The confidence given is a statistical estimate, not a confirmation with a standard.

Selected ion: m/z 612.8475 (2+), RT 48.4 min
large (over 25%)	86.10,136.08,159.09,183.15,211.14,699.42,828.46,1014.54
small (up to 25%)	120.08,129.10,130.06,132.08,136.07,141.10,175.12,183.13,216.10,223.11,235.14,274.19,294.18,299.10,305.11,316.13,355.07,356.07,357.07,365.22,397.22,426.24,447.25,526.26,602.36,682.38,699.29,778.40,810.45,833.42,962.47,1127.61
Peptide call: PLWEPSQLVR
Conf.: 90%
Mods: none
Precursor error: +11.6 ppm
Matched intensity: 72%
Bond coverage: 7 of 9
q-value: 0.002
Protein: Translocation protein sec72 (SMACR_05140, A0A8S8ZMP0)
Stretches of unproven order: S6-L8
Ion assignments: 175.12 y1 | 274.19 y2 | 602.36 y5 | 699.42 y6 | 828.46 y7 | 1014.54 y8 | 1127.61 y9 | 211.14 b2 | 397.22 b3 | 526.26 b4 | 682.38 y6-NH3 | 810.45 y7-H2O | 183.15 a2 | 316.13 WE internal | 426.24 PSQL internal | 86.10 L/I immonium | 159.09 W immonium

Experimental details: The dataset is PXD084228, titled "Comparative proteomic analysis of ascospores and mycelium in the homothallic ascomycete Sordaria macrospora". The sample was sourced from Sordaria macrospora. Sample conditions: genotype: wild type; medium: SWG medium. Cleaved with trypsin. Which instrument and fragmentation? Q Exactive HF and HCD.